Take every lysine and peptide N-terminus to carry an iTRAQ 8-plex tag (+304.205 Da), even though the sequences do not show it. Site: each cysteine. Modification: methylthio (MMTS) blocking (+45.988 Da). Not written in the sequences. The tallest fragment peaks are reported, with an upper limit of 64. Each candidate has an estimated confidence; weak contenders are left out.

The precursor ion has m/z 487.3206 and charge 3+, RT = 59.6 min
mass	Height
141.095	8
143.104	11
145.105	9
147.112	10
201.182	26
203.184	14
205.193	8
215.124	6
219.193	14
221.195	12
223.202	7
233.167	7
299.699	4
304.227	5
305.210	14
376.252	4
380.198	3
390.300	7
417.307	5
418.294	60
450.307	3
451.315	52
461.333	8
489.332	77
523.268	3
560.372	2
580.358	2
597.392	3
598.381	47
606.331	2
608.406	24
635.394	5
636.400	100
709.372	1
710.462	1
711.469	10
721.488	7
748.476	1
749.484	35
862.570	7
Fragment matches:
y1 +K	451.315
y2 +F	598.381
y2^2	299.699
y3 +L	711.469
b1 +L	418.294
b2 +A	489.332
b3 +F	636.400
b4 +L	749.484
b5 +L	862.570
a1	390.300
a2	461.333
a3	608.406
a4	721.488
tag ion	305.210
Peptide: LAFLLFK (99%)
PTMs: only the fixed ones
Chemical formula: C59[13C]14H118N14[15N]2O14
Calculated mass: 1458.9424 Da
Mass error: -1.6 ppm
Matched intensity: 72%
Backbone bonds with an ion: 6 of 6
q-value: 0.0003
Source protein: Large ribosomal subunit protein mL38 (MRPL38, Q96DV4)
Residues: 268-274
Species: Homo sapiens

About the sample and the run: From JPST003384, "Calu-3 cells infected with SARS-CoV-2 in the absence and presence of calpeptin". Biological source: Homo sapiens. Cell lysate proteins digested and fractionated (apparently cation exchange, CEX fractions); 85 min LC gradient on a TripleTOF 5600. Sample details: strain: Calu-3; material: cells. Enzyme: trypsin. Instrument used: TripleTOF 5600.